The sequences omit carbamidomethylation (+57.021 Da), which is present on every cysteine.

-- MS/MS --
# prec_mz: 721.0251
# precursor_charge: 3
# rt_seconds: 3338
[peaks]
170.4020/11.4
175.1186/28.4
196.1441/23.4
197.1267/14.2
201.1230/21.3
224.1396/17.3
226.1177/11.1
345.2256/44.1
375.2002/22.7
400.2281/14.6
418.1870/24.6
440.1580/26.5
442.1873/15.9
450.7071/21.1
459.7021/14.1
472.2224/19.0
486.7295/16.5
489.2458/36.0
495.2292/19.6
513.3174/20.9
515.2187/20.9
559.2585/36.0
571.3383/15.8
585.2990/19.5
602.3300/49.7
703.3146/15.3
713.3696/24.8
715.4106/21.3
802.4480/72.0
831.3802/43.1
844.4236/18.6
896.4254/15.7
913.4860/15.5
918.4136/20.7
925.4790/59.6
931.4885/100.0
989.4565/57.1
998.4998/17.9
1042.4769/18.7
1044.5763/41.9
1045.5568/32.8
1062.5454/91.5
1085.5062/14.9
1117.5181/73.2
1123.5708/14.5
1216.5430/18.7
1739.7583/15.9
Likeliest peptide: TCRPSTQSAQIESLLNNNK
Chance of being right: 99%
Elemental formula: C87H149N29O33S
Error: -2.7 ppm
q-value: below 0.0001
Protein match: Alpha-1,6-mannosyl-glycoprotein 2-beta-N-acetylglucosaminyltransferase (MGAT2, Q10469)
Residues: 385-403
Protein's organism: Homo sapiens
Neutral mass: 2160.053 Da
Stretches of unproven order: T1-R3, P4-T6, N17-K19
Fragment matches:
ion	m/z
SL internal	201.1230
y3	375.2002
b3	418.1870
b8-H2O++	450.7071
b8++	459.7021
y4-NH3	472.2224
y4	489.2458
b9++	495.2292
b10++	559.2585
y5-NH3	585.2990
y5	602.3300
b6	703.3146
y6	715.4106
y7	802.4480
b7	831.3802
y8-H2O	913.4860
b8	918.4136
y8	931.4885
b9	989.4565
y9	1044.5763
b10	1117.5181

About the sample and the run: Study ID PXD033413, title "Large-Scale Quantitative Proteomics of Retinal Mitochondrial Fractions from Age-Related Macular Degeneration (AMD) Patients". Biological source: Homo sapiens. Sample details: material: retinal pigment epithelium, organelle-enriched fraction; clinical group: no AMD (Minnesota Grading System stage 1). Cleavage enzyme: trypsin. Acquired on Orbitrap Fusion Lumos.